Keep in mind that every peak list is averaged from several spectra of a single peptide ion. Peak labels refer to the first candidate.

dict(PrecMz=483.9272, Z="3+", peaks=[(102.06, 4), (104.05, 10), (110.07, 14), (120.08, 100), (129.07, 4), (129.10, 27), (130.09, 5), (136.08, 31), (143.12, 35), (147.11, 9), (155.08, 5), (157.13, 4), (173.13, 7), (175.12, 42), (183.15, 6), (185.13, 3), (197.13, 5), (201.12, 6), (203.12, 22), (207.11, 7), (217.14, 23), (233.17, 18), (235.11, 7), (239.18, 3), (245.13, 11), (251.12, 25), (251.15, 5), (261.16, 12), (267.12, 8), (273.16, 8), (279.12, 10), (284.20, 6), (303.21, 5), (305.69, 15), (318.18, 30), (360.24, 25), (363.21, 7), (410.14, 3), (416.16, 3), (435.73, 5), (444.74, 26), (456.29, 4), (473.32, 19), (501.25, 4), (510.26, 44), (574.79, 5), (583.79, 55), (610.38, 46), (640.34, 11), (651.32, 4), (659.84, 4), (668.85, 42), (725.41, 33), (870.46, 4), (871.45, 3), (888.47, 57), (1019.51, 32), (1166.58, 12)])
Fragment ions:
mz,ion
120.08,imm(F)
888.47,y7
583.79,y9^2
610.38,y5
510.26,y8^2
175.12,y1
668.85,y11^2
143.12,a2
725.41,y6
1019.51,y8
136.08,imm(Y)
318.18,internal-GLF
444.74,y7^2
360.24,y3
251.12,internal-FM-28
473.32,y4
233.17,internal-LF-28
305.69,y5^2
110.07,imm(H)
1166.58,y9
261.16,internal-LF
640.34,y10^2
104.05,imm(M)
279.12,internal-FM
363.21,y6^2
284.20,b3
251.15,internal-HL
574.79,y9-18^2
303.21,y2
435.73,y7-18^2
501.25,y8-18^2
456.29,y4-17
870.46,y7-18
659.84,y11-18^2
871.45,y7-17
416.16,internal-YDH
410.14,internal-MYD
Best candidate: IGLFMYDHLGKR
Probability: 99%
Next best: -
Mods: none
Molecular formula: C67H104N18O16S
Calculated monoisotopic mass: 1448.7598 Da
Matched intensity: 82%

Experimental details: The sample comes from Escherichia coli. Acquired with HCD fragmentation.